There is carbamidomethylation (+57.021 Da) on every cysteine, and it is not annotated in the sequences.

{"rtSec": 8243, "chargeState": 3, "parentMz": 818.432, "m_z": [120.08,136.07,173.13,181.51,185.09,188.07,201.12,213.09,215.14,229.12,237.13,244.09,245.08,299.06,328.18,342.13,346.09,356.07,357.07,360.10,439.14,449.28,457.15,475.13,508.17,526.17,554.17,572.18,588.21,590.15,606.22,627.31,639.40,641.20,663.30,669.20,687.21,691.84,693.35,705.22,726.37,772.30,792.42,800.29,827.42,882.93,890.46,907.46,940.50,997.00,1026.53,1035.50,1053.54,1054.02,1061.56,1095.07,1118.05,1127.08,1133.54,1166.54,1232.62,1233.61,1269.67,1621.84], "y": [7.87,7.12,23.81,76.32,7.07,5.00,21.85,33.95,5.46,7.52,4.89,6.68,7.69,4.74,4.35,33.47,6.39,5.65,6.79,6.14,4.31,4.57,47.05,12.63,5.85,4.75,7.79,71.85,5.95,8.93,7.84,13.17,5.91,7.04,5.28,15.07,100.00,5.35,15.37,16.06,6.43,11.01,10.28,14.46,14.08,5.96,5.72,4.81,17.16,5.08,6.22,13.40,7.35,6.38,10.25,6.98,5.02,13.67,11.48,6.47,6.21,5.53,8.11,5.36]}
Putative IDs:
  TVMAM(+15.99)GILHTIDTILTVVEDHK	0.85
Modifications: oxidation on M5
Formula: C107H181N27O34S2
Matched intensity: 16%
Bond coverage: 7 of 21
Neutral mass: 2452.274 Da
Peak annotations:
a2 173.13
b2 201.12
y5 627.31
b13-H2O^2 691.84
y6 726.37
y7 827.42
y8 940.50
y19^2 1061.56
y20-CH4SO^2 1095.07
y20^2 1127.08
y11 1269.67

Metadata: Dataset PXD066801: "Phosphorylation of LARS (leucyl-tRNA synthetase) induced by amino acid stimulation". Source species: Homo sapiens. The study asks which post-translational modifications leucyl-tRNA synthetase (LARS) acquires when cells are stimulated with amino acids, linked to its lysosomal, mTORC1-activating role. FLAG-tagged LARS expressed in HEK293T cells was affinity-purified after 24 h amino acid starvation or after 1 h amino acid restimulation, and the LARS gel band was analysed for phosphorylation. Conditions of this sample: strain: HEK293T; material: cells; genotype: overexpression of FLAG-tagged LARS; extract: anti-FLAG affinity purification, in-gel digest of LARS band. The digest was prepared with trypsin. What were the spectra measured on? Orbitrap Eclipse.